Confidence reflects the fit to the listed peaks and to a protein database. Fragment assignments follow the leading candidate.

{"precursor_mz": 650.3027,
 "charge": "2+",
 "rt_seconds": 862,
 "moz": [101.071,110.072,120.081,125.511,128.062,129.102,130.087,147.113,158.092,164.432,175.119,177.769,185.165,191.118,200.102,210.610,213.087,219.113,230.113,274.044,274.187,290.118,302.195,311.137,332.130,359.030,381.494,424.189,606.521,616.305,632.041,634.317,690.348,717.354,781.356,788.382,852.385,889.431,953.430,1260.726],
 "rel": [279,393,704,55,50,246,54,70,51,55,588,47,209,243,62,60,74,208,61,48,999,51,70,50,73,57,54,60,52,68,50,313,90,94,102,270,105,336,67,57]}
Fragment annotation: 175.119 [y1], 274.187 [y2], 634.317 [y6], 781.356 [y7], 852.385 [y8], 953.430 [y9], 219.113 [b2], 158.092 [y1-NH3], 616.305 [y6-H2O], 717.354 [y7-CH4SO], 191.118 [a2], 200.102 [int. AQ], 230.113 [int. QT], 101.071 [imm. Q], 120.081 [imm. F]
Top hit: FAQTAM[Oxidation]GTSDVR
Estimated probability: 99%
Close rivals: none found
Precursor error: -1.3 ppm
Share of listed intensity explained: 60%
Backbone bonds with an ion: 7 of 11
Residues the ladder does not order: F1-A2, G7-D10

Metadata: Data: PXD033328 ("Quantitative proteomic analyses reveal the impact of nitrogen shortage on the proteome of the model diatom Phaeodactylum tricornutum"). The sample was sourced from Phaeodactylum tricornutum. Recorded for this sample: strain: Pt1 CCMP2561; material: cells; time: 7 days. Proteolytic enzyme: trypsin. Precursors were fragmented using HCD; instrument: Q Exactive HF.